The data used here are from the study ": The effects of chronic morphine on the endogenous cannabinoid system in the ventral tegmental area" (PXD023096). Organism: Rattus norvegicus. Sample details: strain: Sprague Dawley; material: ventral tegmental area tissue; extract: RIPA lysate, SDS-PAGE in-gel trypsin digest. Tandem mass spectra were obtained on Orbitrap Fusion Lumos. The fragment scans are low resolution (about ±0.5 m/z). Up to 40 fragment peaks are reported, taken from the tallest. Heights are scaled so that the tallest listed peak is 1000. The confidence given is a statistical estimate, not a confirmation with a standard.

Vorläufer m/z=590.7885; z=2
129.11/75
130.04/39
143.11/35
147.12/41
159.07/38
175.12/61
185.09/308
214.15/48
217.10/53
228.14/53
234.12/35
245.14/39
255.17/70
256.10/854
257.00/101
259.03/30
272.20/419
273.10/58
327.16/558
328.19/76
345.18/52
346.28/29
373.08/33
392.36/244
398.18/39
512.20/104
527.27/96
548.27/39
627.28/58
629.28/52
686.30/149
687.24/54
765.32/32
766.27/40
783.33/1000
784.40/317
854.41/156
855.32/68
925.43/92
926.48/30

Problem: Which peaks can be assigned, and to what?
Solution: {"y1 +R": 175.12, "y2 +P": 272.20, "y7": 629.28, "y8 +G": 686.30, "y9 +P": 783.33, "y9²⁺": 392.36, "y10 +A": 854.41, "y11 +A": 925.43, "b2 +(+42.01)-AA": 185.09, "b3 +A": 256.10, "b4 +A": 327.16, "b5 +A": 398.18, "y2-NH3": 255.17, "y9-H2O": 765.32, "y9-NH3": 766.27, "a3": 228.14, "y8 M+1": 687.24, "y9 M+1": 784.40, "y10 M+1": 855.32, "y11 M+1": 926.48}

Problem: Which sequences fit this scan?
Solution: (+42.01)-AAAAAPGGGGGEPR
Confidence: 0.99
Close rivals: n/a

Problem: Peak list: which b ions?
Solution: b2, b3, b4 and b5.

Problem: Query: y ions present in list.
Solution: y1, y2, y7, y8, y9, y10 and y11.

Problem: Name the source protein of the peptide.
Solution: Mitogen-activated protein kinase 3 (Mapk3, P21708), residues 3 to 16.

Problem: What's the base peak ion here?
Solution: The peak at m/z 783.33 is y9: the last 9 residues (PGGGGGEPR), charge 1+.